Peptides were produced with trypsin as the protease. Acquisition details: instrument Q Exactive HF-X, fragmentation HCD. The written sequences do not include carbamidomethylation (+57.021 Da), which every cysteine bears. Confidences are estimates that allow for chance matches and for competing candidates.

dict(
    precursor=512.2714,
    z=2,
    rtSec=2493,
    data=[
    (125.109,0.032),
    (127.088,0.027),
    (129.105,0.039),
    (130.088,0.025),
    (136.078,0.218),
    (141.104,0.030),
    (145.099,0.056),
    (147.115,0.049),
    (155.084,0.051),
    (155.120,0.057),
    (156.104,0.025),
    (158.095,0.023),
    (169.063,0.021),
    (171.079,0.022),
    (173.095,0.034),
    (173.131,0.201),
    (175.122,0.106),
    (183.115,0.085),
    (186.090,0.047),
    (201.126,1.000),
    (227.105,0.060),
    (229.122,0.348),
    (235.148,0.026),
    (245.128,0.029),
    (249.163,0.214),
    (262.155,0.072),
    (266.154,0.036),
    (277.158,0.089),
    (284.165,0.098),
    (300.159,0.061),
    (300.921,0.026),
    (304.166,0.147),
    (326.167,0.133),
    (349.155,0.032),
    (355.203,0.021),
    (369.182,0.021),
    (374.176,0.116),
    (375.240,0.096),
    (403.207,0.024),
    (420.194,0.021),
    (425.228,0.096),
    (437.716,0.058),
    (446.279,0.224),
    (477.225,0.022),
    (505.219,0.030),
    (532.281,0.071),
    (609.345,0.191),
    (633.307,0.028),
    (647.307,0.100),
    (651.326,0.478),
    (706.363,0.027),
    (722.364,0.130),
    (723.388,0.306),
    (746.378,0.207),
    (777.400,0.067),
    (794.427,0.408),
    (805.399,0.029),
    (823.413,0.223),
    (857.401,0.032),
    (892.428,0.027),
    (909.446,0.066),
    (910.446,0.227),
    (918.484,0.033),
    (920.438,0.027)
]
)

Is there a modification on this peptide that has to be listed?
Nope.

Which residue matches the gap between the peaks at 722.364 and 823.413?
The distance between the peaks is 101.049, which fits the residue mass of threonine (T), 101.048.

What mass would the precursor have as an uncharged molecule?
Neutral mass: 1022.528 Da; formula: (m/z − 1.00728) × 2.

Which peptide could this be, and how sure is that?
LSTAPEFMK
Estimated confidence: 0.99
Not ruled out: none found

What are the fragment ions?
y1-H2O	129.105
y1-NH3	130.088
internal TA-CO	145.099
y1	147.115
internal TA-H2O	155.084
internal TA	173.095
a2	173.131
b2-H2O	183.115
b2	201.126
internal PE	227.105
b3-H2O	284.165
y5²⁺	326.167
b4-H2O	355.203
internal PEF	374.176
y7-H2O²⁺	403.207
y3	425.228
internal PEFM	505.219
y5	651.326
y6	722.364
b7	746.378
y7-H2O	805.399
y7	823.413
y8-H2O	892.428
y8	910.446
Looks chimeric with: DLANYAISR, 2+, precursor 511.78. Ions: y1 175.122, b2 229.122, y2 262.155, b3 300.159, y3 375.240, y4 446.279, y5 609.345, y6 723.388, y7 794.427